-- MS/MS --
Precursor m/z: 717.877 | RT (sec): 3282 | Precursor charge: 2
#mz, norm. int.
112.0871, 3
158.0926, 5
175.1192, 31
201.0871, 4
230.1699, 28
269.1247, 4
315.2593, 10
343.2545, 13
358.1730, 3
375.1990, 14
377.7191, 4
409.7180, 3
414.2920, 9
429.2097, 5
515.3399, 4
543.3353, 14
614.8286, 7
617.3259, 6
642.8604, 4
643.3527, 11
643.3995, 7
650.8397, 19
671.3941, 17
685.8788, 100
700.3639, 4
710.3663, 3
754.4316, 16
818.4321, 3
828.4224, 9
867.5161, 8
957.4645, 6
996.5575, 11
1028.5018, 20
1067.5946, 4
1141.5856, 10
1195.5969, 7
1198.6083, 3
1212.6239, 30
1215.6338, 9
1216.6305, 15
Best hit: [TMT6plex]-LAEQM[Oxidation]LEAER
Confidence in the match: confident
Monoisotopic mass: 1433.7387 Da
Matched intensity: 71%
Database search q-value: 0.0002
From protein: Mitochondrial import inner membrane translocase subunit TIM50-C (ttm50, Q9W4V8)
Taxon: Drosophila melanogaster
Order taken from the database: L6-E7, A8-E9
Identified fragments: Imm-R-NH3 = 112.0871, y1-NH3 = 158.0926, y1 = 175.1192, whole tag = 230.1699, a1 = 315.2593, b1 = 343.2545, y3-NH3 = 358.1730, y3 = 375.1990, b2 = 414.2920, a3 = 515.3399, b3 = 543.3353, y5 = 617.3259, a4 = 643.3995, b4 = 671.3941, precursor-CH4SO 2+ = 685.8788, y6-CH4SO = 700.3639, b5-CH4SO = 754.4316, b5 = 818.4321, y7-CH4SO = 828.4224, b6-CH4SO = 867.5161, y8-CH4SO = 957.4645, b7-CH4SO = 996.5575, y9-CH4SO = 1028.5018, b8-CH4SO = 1067.5946

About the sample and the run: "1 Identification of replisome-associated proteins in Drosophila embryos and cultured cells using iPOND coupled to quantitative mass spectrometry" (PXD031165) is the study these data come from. Sample from Drosophila melanogaster. Sample details: extract: iPOND streptavidin pull-down of EdU-labelled nascent chromatin; multiplexed conditions: EdU pulse and thymidine chase replicates. The sample was digested using trypsin. Note that fragmentation was by HCD.